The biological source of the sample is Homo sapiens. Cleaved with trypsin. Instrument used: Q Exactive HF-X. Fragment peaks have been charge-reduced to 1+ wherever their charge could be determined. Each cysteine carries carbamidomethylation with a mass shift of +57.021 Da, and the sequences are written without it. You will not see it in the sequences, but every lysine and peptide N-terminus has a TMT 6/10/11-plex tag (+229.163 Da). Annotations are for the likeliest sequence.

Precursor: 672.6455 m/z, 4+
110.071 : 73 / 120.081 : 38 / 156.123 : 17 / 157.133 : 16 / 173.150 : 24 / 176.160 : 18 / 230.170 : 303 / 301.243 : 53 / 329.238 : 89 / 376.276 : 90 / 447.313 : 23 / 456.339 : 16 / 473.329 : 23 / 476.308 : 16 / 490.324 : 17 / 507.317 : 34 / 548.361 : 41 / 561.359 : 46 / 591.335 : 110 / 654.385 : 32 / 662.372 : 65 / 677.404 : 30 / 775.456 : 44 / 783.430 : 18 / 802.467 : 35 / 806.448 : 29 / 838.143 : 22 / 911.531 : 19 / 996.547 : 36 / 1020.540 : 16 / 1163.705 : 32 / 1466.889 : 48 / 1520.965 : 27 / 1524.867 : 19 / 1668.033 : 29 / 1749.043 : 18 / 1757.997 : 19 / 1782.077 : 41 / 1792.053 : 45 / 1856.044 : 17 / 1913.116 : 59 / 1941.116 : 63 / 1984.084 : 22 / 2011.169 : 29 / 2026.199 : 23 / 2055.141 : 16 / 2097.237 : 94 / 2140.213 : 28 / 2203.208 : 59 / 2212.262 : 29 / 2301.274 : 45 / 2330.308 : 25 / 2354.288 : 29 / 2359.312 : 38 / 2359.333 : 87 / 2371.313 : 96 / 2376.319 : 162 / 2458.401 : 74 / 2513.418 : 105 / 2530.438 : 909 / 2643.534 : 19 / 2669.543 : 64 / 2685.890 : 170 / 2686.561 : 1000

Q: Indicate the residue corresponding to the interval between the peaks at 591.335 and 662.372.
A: The distance between the peaks is 71.037, which fits the residue mass of alanine (A), 71.037.

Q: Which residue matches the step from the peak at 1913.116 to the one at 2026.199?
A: Delta = 113.083; match: leucine or isoleucine (L/I) (residue mass 113.084).

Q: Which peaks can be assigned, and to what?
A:
230.170: cleaved tag
591.335: b3
2097.237: y12
376.276: y1
329.238: b1
2359.333: y14
662.372: b4
1913.116: y10
301.243: a1
775.456: b5
1782.077: y9
548.361: y3
120.081: Imm-F
1163.705: y6
677.404: y4
2212.262: y13
806.448: y5
1668.033: y8
2011.169: b11
2140.213: b12
1520.965: y7
2026.199: y11
447.313: y2
1524.867: b9
1020.540: b7
476.308: b2

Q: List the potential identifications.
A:
1. VFDAIMNFKKEETAK (confident)

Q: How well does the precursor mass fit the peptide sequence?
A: The mass error is -0.4 ppm, as the calculated m/z is 672.6458.

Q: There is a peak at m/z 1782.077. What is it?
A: It is y9 at m/z 1782.077: the last 9 residues (NFKKEETAK), charge 1+.

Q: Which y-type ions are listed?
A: y1, y2, y3, y4, y5, y6, y7, y8, y9, y10, y11, y12, y13 and y14.